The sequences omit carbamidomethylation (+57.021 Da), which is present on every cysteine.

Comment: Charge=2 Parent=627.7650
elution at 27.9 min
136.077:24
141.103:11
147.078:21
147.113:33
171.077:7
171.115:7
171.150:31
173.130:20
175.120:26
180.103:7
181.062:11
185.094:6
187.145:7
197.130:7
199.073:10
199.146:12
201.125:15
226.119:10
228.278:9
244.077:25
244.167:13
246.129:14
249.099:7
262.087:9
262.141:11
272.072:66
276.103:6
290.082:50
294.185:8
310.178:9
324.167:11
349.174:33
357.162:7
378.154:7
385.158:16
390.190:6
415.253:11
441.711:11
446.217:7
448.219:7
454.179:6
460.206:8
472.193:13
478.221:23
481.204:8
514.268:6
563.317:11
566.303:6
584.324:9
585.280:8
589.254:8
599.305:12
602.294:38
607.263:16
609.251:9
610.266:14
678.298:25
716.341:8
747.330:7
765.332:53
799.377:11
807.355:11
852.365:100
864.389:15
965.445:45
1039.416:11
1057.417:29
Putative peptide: ECLSSAEESDK
Certainty: near certain
Modifications: only the fixed ones | Bond coverage: 9 of 10 | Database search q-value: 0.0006 | Protein match: Uncharacterized protein (A0A8R1WP49) | Location: 164-174 | Taxon: Bombyx mori | Order not fixed by the main ion series: E1-C2
Assigned peaks: 147.113 -> y1; 262.141 -> y2; 349.174 -> y3; 478.221 -> y4; 607.263 -> y5; 678.298 -> y6; 765.332 -> y7; 852.365 -> y8; 965.445 -> y9; 290.082 -> b2; 460.206 -> y4-H2O; 589.254 -> y5-H2O; 272.072 -> b2-H2O; 385.158 -> b3-H2O; 472.193 -> b4-H2O; 262.087 -> a2; 173.130 -> int LS-CO; 201.125 -> int LS

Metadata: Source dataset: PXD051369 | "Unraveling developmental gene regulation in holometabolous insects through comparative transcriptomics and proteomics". This one is from Bombyx mori. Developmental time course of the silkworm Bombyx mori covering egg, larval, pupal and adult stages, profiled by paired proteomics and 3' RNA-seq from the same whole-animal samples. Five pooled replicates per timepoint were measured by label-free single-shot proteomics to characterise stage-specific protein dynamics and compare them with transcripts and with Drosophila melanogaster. Recorded for this sample: material: whole animal; time: egg, freshly laid (white); stage: egg. Digestion: trypsin. Mass spectrometer Orbitrap Exploris 480, fragmentation HCD.